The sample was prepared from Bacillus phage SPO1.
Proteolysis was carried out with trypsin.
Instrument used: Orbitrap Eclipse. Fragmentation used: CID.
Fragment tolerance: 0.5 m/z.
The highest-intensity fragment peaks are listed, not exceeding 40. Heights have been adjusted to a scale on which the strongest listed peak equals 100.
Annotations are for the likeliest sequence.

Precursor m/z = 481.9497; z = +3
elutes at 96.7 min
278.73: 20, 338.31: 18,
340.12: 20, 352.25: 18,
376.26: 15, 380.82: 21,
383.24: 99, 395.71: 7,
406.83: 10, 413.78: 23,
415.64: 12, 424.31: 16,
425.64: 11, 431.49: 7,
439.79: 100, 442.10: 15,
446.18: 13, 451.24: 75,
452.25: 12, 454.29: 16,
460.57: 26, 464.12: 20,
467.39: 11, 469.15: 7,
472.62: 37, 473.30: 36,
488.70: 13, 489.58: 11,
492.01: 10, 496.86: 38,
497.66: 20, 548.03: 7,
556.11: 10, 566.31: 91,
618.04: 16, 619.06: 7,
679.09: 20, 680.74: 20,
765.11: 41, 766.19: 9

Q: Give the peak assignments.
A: 340.12 y_3^2, 376.26 b_1, 383.24 b_4^2, 413.78 y_4^2, 439.79 b_5^2, 451.24 y_1, 452.25 y_1+i, 469.15 y_5-18^2, 496.86 b_6^2, 548.03 y_2-18, 566.31 y_2, 618.04 b_3, 619.06 b_3+i, 679.09 y_3, 765.11 b_4, 766.19 b_4+i

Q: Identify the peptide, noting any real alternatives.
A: (tmtpro)-ALEM(ox)LDK(tmtpro)
Chance of being right: 99%

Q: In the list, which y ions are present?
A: y1, y2, y3 and y4.

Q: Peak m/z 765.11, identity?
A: At m/z 765.11: b_4, corresponding to the first 4 residues (ALEM), charge 1+.

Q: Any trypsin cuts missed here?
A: Missed sites: 0.

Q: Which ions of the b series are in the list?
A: b1, b3, b4, b5 and b6.